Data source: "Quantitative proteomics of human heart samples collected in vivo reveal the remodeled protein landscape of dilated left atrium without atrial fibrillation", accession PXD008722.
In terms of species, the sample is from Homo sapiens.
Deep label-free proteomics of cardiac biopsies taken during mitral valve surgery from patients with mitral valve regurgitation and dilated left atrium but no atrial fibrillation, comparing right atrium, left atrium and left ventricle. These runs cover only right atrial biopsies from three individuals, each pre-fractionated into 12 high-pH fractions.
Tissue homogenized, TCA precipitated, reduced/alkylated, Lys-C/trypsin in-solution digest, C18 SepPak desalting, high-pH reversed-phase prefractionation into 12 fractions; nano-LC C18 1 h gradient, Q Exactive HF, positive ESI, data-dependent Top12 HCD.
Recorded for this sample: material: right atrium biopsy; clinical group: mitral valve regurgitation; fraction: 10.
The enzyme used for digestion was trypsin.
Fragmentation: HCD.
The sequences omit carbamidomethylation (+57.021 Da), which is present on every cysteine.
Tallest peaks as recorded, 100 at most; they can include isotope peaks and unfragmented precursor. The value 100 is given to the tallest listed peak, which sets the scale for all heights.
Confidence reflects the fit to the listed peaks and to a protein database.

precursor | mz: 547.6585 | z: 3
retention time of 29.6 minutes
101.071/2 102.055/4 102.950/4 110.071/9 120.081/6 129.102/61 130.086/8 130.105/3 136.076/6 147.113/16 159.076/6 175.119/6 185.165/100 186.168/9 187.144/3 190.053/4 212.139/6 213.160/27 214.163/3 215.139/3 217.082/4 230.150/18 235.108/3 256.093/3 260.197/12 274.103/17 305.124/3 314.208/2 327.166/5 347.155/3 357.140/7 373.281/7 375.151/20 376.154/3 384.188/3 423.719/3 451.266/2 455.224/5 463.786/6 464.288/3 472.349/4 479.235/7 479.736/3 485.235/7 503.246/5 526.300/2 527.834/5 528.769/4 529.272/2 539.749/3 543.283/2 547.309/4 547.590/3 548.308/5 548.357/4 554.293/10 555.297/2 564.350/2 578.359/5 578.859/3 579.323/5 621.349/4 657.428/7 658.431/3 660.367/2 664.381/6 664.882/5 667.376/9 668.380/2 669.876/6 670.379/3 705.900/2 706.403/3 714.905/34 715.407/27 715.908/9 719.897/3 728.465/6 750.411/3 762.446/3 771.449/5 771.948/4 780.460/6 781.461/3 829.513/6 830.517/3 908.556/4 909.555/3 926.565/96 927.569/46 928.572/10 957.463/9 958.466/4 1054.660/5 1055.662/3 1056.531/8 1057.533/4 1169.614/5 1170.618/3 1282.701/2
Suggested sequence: VITGDTKPTAGQVLLK
Certainty: 99%
Monoisotopic mass: 1639.9509 Da
Protein: ABC-type organic anion transporter ABCA8 (ABCA8, O94911)
Residues: 1335-1350
Measured neutral mass: 1639.954 Da
Order taken from the database: G4-D5, G11-Q12
Identified fragments: 101.071 Q immonium, 129.102 y1-H2O, 130.086 y1-NH3, 130.105 y1-H2O isotope, 147.113 y1, 159.076 internal-TG, 185.165 a2, 186.168 a2 isotope, 187.144 y3++, 212.139 internal-TK-H2O, 213.160 b2, 214.163 b2 isotope, 215.139 internal-IT, 217.082 internal-DT, 230.150 internal-TK, 256.093 internal-TGD-H2O, 260.197 y2, 274.103 internal-TGD, 314.208 b3, 327.166 internal-PTAG, 373.281 y3, 375.151 internal-TGDT, 376.154 internal-TGDT isotope, 455.224 internal-PTAGQ, 463.786 y9++, 464.288 y9++ isotope, 472.349 y4, 527.834 y10++, 554.293 internal-PTAGQV, 555.297 internal-PTAGQV isotope, 578.359 y11++, 578.859 y11++ isotope, 657.428 y6, 658.431 y6 isotope, 664.381 y13++, 664.882 y13++ isotope, 705.900 y14-H2O++, 706.403 y14-H2O++ isotope, 714.905 y14++, 715.407 y14++ isotope, 715.908 y14++ 2nd isotope, 728.465 y7, 762.446 y15-H2O++, 771.449 y15++, 771.948 y15++ isotope, 829.513 y8, 830.517 y8 isotope, 908.556 y9-H2O, 909.555 y9-H2O isotope, 926.565 y9, 927.569 y9 isotope, 928.572 y9 2nd isotope, 1054.660 y10, 1055.662 y10 isotope, 1169.614 b12, 1170.618 b12 isotope